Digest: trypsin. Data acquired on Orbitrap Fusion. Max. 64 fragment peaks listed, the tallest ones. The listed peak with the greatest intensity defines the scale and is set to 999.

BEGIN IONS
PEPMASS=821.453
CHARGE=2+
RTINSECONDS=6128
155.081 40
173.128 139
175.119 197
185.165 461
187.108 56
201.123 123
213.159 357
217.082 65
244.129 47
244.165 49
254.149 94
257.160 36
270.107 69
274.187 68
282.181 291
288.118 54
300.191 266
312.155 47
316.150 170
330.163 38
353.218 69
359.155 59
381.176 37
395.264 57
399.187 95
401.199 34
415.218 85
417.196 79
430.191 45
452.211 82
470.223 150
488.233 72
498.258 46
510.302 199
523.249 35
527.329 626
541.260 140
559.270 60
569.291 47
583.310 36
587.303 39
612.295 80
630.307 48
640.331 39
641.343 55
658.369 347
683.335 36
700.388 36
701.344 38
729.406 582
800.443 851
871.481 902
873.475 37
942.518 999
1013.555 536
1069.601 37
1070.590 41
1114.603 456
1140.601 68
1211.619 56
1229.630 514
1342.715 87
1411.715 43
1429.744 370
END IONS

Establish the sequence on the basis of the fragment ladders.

Neutral precursor mass: 1640.891 Da, from m/z 821.453 at charge 2+.

y-ion ladder, read starting at the C-terminus, from H2O plus a proton (19.018):
y1 175.119: +156.101 = R
y2 274.187: +99.068 = V
y? 527.329: +253.142 = a gap, perhaps P + R
y? 658.369: +131.040 = M
y? 729.406: +71.037 = A
y? 800.443: +71.037 = A
y? 871.481: +71.038 = A
y? 942.518: +71.037 = A
y? 1013.555: +71.037 = A
y? 1114.603: +101.048 = T
y? 1229.630: +115.027 = D
y? 1342.715: +113.085 = L/I
y? 1429.744: +87.029 = S
MH+ - last y ion: 212.15 = a gap, perhaps L/I + V

From a start of one proton (1.007), the b ions read from the N-terminal end:
b2 213.159: +212.152 = a gap, perhaps L/I + V
b3 300.191: +87.032 = S
b? 700.388: +400.197 = a gap, not read here

These steps get as far as {212.152}SLDTAAAAAM{253.142}VR, leaving the gaps open. Read L as L or I.

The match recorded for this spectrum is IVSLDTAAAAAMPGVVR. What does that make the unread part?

- IV: calculated 212.152, observed 212.152
- PGV: calculated 253.143, observed 253.142
Total: 1640.892 Da calculated, 1640.891 Da from the precursor.

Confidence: secure
Assignments: internal PG at 155.081; internal SL-28 at 173.128; y1 at 175.119; a2 at 185.165; internal VS at 187.108; internal SL at 201.123; b2 at 213.159; internal DT at 217.082; internal TAA at 244.129; internal PGV at 254.149; y2-17 at 257.160; internal DTA-18 at 270.107; y2 at 274.187; b3-18 at 282.181; internal DTA at 288.118; b3 at 300.191; internal LDT-18 at 312.155; internal SLD at 316.150; internal LDT at 330.163; internal PGVV at 353.218; internal DTAA at 359.155; b4-18 at 395.264; internal LDTA at 401.199; internal VSLD at 415.218; internal SLDT at 417.196; y5 at 527.329; y6-17 at 641.343; y6 at 658.369; b7 at 700.388; y7 at 729.406; y8 at 800.443; y9 at 871.481; y10 at 942.518; y11 at 1013.555; y12 at 1114.603; y13-18 at 1211.619; y13 at 1229.630; y14 at 1342.715; y15 at 1429.744